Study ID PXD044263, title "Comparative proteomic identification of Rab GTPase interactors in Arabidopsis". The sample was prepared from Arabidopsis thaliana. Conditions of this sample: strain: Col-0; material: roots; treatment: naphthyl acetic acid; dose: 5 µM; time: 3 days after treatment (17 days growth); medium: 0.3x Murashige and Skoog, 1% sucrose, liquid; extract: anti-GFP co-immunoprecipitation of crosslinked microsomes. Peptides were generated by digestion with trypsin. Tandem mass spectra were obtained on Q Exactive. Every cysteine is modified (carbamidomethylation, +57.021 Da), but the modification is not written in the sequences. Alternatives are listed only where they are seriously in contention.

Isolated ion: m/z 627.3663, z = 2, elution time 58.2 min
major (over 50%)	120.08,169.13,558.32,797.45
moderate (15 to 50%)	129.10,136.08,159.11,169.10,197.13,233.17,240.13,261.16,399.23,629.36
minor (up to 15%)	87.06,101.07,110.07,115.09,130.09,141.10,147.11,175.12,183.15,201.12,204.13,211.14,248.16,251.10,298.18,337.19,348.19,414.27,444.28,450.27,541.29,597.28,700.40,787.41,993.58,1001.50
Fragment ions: 87.06 (N immonium) | 120.08 (F immonium) | 129.10 (y1-H2O) | 130.09 (y1-NH3) | 141.10 (int. PA-CO) | 147.11 (y1) | 169.10 (int. PA) | 169.13 (int. PV-CO) | 183.15 (int. IP-CO) | 197.13 (int. PV) | 201.12 (int. IS) | 211.14 (int. IP) | 233.17 (a2) | 240.13 (int. PAA) | 261.16 (b2) | 298.18 (int. PIS) | 337.19 (int. PAAP) | 348.19 (y3) | 399.23 (y8²⁺) | 450.27 (int. PAAPI) | 541.29 (y5-NH3) | 558.32 (y5) | 629.36 (y6) | 700.40 (y7) | 797.45 (y8) | 993.58 (b10)
ID: FIPVPAAPISNK (99%)
Mods: none
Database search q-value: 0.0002
Measured neutral mass: 1252.718 Da
Order not shown by the fragments: F1-I2, P3-V4, P8-I9